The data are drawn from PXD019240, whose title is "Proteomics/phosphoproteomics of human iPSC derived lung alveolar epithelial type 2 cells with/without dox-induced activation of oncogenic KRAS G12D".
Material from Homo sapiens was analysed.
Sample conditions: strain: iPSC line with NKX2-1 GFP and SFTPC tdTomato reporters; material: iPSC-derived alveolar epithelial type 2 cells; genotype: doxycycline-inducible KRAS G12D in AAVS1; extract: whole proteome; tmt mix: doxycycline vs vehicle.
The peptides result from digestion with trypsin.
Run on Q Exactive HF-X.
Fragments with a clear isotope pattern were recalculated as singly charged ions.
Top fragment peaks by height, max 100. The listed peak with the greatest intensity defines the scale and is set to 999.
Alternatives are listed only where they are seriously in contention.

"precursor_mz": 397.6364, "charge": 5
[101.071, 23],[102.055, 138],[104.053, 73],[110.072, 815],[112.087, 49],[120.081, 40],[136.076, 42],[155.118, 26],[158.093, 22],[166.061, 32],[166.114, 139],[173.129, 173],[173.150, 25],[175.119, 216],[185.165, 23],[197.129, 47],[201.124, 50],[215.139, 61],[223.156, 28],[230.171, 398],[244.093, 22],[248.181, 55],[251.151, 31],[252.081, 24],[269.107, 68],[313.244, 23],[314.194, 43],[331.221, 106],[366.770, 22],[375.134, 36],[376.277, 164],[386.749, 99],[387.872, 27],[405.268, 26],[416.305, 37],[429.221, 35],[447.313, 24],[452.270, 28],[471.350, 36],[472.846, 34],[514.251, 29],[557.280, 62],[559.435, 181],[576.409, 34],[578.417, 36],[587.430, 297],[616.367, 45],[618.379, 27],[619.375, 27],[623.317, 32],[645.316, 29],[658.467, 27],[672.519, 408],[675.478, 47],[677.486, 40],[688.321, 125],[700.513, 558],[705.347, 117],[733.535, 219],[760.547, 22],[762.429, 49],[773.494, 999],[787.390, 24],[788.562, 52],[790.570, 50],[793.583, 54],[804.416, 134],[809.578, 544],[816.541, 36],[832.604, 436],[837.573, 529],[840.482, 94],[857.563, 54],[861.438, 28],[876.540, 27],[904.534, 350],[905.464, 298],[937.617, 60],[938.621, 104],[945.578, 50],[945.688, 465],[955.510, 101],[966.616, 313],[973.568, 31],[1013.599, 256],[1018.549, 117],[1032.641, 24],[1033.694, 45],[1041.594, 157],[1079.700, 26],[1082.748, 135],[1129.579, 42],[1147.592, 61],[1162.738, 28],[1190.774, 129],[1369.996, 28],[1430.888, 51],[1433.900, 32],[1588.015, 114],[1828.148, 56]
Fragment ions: {"imm. Q": 101.071, "imm. E": 102.055, "imm. M": 104.053, "imm. H": 110.072, "imm. R-NH3": 112.087, "y1-NH3": 158.093, "y2++": 166.114, "TV-CO internal": 173.129, "y1": 175.119, "LT-H2O internal": 197.129, "TV internal": 201.124, "LT internal": 215.139, "LH-CO internal": 223.156, "intact tag": 230.171, "QD internal": 244.093, "LH internal": 251.151, "y2-NH3": 314.194, "y2": 331.221, "MQD internal": 375.134, "y3-NH3": 429.221, "y4-NH3": 557.280, "a1": 559.435, "b1": 587.430, "a2": 672.519, "y5-NH3": 688.321, "b2": 700.513, "y5": 705.347, "y6-NH3": 787.390, "y6": 804.416, "a3": 809.578, "b3": 837.573, "y7": 905.464, "a4": 938.621, "b4": 966.616, "y8": 1018.549, "b5": 1079.700, "y9-H2O": 1129.579, "y9": 1147.592, "b6-H2O": 1162.738}
ID: [+229.1629]-K[+229.1629]LHELTVMQDRR
Match confidence: 99%
Mods: a TMT 6/10/11-plex tag on the N-terminus and a TMT 6/10/11-plex tag on K1; Precursor error: +0.1 ppm; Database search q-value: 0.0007; Protein match: Kinesin-1 heavy chain (KIF5B, P33176); Protein positions: 764-775; Taxon: Homo sapiens; Neutral mass: 1983.146 Da